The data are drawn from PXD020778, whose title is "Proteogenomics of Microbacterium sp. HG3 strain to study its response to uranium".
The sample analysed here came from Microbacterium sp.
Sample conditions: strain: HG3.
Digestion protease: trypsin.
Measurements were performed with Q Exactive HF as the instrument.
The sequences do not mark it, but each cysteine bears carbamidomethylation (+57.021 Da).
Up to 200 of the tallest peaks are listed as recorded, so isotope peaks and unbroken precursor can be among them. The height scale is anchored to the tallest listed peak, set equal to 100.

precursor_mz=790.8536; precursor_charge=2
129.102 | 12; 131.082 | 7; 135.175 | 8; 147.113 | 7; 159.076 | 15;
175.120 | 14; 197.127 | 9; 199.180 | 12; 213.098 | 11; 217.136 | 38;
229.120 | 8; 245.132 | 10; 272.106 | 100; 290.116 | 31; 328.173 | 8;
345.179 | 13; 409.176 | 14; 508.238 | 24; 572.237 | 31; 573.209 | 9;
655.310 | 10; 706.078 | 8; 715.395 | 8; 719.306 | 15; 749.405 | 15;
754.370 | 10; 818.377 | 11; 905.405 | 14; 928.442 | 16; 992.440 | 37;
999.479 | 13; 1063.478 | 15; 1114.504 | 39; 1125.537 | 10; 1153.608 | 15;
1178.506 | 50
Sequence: GTMLDASSVFYM(ox)DK (prob. 0.99)
Modifications: oxidation on M12; Chemical formula: C68H105N15O24S2; Calculated monoisotopic mass: 1579.6898 Da; Explained intensity: 80%; Cleavages seen: 11 of 13; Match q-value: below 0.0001
Identified fragments: 129.10 [y1-H2O+]; 131.08 [a2+]; 147.11 [y1+]; 159.08 [b2+]; 217.14 [internal ML-CO]; 229.12 [internal LD]; 245.13 [internal ML]; 272.11 [b3-H2O+]; 290.12 [b3+]; 345.18 [y3-CH4SO+]; 409.18 [y3+]; 508.24 [y4-CH4SO+]; 572.24 [y4+]; 655.31 [y5-CH4SO+]; 719.31 [y5+]; 818.38 [y6+]; 905.41 [y7+]; 928.44 [y8-CH4SO+]; 992.44 [y8+]; 999.48 [y9-CH4SO+]; 1063.48 [y9+]; 1114.50 [y10-CH4SO+]; 1178.51 [y10+]